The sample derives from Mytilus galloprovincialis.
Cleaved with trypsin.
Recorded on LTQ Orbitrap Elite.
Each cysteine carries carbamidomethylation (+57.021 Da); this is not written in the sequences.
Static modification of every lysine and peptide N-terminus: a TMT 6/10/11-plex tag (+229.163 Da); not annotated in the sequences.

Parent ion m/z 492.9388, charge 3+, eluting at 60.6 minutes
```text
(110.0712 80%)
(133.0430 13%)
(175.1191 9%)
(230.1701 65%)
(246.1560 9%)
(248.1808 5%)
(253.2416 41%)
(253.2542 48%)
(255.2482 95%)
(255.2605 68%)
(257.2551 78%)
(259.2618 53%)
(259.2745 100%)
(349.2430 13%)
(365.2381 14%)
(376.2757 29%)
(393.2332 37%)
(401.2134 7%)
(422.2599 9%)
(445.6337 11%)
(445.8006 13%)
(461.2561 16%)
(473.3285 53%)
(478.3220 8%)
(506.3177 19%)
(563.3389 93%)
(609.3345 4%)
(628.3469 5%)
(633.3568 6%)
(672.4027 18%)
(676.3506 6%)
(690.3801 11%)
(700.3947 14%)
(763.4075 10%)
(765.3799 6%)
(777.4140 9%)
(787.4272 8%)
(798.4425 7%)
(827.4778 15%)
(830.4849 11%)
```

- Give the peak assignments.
  376.2757 y1 +K; 473.3285 y2 +P; 633.3568 y3 +C; 690.3801 y4 +G; 777.4140 y5 +S; 393.2332 b1 +Y; 506.3177 b2 +I; 563.3389 b3 +G; 700.3947 b4 +H; 787.4272 b5 +S; 365.2381 a1; 478.3220 a2; 672.4027 a4; 110.0712 H immonium; 133.0430 C(cam) immonium; 230.1701 tag ion

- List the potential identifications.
  YIGHSGCPK (99%)